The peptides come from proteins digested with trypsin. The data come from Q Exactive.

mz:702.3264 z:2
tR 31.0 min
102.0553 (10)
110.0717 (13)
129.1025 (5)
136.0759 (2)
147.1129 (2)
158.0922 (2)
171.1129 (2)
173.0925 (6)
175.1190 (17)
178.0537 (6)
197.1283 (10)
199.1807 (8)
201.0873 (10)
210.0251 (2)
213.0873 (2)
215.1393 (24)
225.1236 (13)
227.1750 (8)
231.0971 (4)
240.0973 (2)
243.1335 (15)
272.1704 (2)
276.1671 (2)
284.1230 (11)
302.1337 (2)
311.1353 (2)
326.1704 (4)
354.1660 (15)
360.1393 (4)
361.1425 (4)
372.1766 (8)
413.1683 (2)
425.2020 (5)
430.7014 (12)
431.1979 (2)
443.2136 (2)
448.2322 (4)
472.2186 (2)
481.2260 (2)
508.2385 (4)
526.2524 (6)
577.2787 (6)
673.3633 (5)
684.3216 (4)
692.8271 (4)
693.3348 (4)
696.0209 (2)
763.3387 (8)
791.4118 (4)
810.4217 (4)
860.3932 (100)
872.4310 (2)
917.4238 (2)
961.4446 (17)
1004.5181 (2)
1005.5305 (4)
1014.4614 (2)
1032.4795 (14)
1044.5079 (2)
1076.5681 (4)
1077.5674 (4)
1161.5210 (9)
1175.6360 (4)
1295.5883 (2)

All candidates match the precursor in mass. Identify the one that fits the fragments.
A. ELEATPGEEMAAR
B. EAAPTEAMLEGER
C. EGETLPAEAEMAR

Candidate A. Number of matched b and y ions: 13 for A, 2 for B and 2 for C.

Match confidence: secure, 99%
Fragment annotation:
ion	m/z
y1	175.1190
y4	448.2322
y5	577.2787
y7	763.3387
y8	860.3932
y8(2+)	430.7014
y9	961.4446
y9(2+)	481.2260
y10	1032.4795
y11	1161.5210
b2	243.1335
b3	372.1766
b4	443.2136
y1-17	158.0922
y9-18(2+)	472.2186
y10-18	1014.4614
b2-18	225.1236
b3-18	354.1660
b4-18	425.2020
b5-18	526.2524
a1	102.0553
a2	215.1393
internal-AT	173.0925
internal-EA	201.0873
internal-PGE	284.1230
internal-EAT	302.1337
internal-PGEE	413.1683